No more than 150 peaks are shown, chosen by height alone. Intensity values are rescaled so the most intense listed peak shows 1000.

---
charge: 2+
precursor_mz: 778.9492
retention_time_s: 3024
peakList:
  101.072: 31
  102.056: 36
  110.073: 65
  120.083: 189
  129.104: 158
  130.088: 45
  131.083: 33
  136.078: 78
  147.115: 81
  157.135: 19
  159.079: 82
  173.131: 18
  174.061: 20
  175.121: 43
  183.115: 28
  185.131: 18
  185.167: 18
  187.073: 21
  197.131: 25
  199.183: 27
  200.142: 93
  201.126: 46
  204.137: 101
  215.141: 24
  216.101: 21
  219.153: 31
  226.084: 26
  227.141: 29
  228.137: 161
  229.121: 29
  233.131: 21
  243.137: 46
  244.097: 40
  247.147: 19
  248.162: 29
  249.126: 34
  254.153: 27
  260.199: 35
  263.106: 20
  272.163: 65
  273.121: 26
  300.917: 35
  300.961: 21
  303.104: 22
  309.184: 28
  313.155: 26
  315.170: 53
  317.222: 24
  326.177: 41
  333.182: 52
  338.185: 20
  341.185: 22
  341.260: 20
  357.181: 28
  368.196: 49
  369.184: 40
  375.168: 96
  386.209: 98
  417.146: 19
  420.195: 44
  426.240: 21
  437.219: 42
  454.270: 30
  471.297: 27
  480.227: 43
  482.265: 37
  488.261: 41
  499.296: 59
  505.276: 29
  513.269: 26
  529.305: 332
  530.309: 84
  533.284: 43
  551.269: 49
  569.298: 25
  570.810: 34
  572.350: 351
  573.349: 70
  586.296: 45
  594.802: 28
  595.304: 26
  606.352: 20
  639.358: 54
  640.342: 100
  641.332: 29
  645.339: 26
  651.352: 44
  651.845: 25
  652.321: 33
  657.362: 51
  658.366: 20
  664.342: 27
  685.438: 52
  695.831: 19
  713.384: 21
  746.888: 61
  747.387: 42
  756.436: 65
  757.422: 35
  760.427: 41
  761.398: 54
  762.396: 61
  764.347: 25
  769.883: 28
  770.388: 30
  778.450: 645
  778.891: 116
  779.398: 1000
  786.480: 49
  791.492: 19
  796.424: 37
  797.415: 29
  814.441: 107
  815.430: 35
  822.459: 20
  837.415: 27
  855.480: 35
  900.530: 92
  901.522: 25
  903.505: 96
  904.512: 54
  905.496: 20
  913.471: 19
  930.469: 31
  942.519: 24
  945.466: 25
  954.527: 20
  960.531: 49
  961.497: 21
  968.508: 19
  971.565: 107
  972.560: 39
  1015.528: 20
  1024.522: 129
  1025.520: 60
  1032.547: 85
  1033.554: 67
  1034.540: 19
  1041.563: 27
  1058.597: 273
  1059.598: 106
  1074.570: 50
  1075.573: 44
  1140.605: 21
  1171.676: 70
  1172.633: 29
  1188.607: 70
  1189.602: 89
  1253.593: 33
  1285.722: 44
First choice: SALNLSANTLPSQLK, 99%
Molecular formula: C67H117N19O23; Monoisotopic mass: 1555.8570 Da; Error: +17.3 ppm; Matched intensity: 28%; Bonds covered: 11 of 14; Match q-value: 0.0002; Species: Carnobacterium maltaromaticum; Neutral mass: 1555.884 Da; Residues the ladder does not order: S1-A2, P11-Q13
Annotation: 147.115 y_1; 260.199 y_2; 572.350 y_5; 685.438 y_6; 786.480 y_7; 900.530 y_8; 971.565 y_9; 1058.597 y_10; 1171.676 y_11; 1285.722 y_12; 159.079 b_2; 272.163 b_3; 386.209 b_4; 499.296 b_5; 657.362 b_7; 129.104 y_1-H2O; 130.088 y_1-NH3; 954.527 y_9-NH3; 1041.563 y_10-NH3; 254.153 b_3-H2O; 368.196 b_4-H2O; 369.184 b_4-NH3; 482.265 b_5-NH3; 569.298 b_6-NH3; 639.358 b_7-H2O; 640.342 b_7-NH3; 968.508 b_10-NH3; 131.083 a_2; 471.297 a_5; 273.121 internal-SAN; 313.155 internal-PSQ; 315.170 internal-NLS; 426.240 internal-NTLP; 101.072 imm. Q; 573.349 y_5 isotope; 658.366 b_7 isotope; 1059.598 y_10 isotope

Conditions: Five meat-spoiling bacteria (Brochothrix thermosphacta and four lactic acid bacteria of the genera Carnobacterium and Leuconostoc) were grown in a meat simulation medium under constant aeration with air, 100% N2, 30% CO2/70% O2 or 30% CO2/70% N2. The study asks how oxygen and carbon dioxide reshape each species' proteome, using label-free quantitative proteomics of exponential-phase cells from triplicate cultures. Sample conditions: material: bacterial cells; medium: meat simulation medium; time: exponential growth phase. The proteins underwent trypsin digestion. Setup: Q Exactive HF-X, HCD.